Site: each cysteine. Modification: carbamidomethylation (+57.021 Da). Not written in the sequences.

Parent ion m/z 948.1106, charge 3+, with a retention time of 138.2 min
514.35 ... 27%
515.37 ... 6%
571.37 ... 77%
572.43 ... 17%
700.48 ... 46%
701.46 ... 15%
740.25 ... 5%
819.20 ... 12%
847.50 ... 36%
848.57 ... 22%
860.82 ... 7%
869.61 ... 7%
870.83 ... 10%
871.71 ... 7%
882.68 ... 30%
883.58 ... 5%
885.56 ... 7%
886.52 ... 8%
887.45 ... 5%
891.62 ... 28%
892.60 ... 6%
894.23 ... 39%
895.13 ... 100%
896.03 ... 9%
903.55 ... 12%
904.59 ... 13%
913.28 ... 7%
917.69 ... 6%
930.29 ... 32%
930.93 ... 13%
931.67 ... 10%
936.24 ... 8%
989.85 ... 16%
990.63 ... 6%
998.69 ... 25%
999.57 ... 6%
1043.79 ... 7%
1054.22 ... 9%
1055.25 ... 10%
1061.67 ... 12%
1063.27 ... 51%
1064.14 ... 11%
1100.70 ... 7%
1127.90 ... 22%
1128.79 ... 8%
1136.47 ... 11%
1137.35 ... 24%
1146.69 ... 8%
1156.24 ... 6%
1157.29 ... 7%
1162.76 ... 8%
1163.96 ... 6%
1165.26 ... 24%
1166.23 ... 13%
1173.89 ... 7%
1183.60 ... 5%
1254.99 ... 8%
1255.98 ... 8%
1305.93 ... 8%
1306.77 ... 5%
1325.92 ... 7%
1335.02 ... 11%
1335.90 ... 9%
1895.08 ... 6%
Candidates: no reliable match
Observed mass: 2841.310 Da

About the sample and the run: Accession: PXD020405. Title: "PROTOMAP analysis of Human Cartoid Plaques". Organism(s): Homo sapiens. Recorded for this sample: material: carotid atherosclerotic plaque tissue; clinical group: carotid atherosclerosis; method: SDS-PAGE in-gel tryptic digest, label-free LC-MS/MS; fraction: gel band 1. The digestion used trypsin. Spectra were acquired by CID fragmentation. Fragments were measured at unit resolution, so match them within 0.5 m/z.